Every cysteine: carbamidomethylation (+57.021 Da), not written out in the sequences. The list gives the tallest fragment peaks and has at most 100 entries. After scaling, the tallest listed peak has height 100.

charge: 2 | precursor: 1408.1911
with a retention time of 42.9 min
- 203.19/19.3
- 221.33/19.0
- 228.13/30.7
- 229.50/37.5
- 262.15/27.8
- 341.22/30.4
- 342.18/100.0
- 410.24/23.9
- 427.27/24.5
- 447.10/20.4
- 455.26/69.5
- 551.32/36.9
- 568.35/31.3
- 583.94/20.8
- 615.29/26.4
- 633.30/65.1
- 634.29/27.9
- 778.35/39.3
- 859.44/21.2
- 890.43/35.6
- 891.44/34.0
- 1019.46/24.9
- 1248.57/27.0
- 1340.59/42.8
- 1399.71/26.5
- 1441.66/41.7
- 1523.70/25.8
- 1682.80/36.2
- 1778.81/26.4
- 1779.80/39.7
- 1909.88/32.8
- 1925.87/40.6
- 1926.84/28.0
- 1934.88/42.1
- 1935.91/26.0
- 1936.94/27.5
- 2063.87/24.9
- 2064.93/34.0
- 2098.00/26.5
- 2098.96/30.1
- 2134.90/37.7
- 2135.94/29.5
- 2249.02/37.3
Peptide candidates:
  LNNIIIAEGVQECIENNIYSSMYK, highly likely
Calculated mass: 2814.3568 Da
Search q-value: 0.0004
Observed mass: 2814.368 Da
Order not shown by the fragments: L1-N2, G9-I14, E15-N17, S20-K24
Peak identities:
b2 228.13
internal NII 341.22
b3 342.18
a4 427.27
b4 455.26
b5-NH3 551.32
b5 568.35
y5 615.29
y6 778.35
y7 891.44
y10 1248.57
y16 1934.88
y17 2063.87
y18 2134.90

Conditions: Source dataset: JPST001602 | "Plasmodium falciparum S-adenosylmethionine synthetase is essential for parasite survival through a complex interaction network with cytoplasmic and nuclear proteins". The sample: organism: Plasmodium falciparum; strain: NF54; extract: streptavidin pull-down of biotinylated proteins; method: nanoLC-MS/MS Orbitrap Exploris 480 DDA positive mode. The digest was prepared with trypsin. Fragmentation by HCD.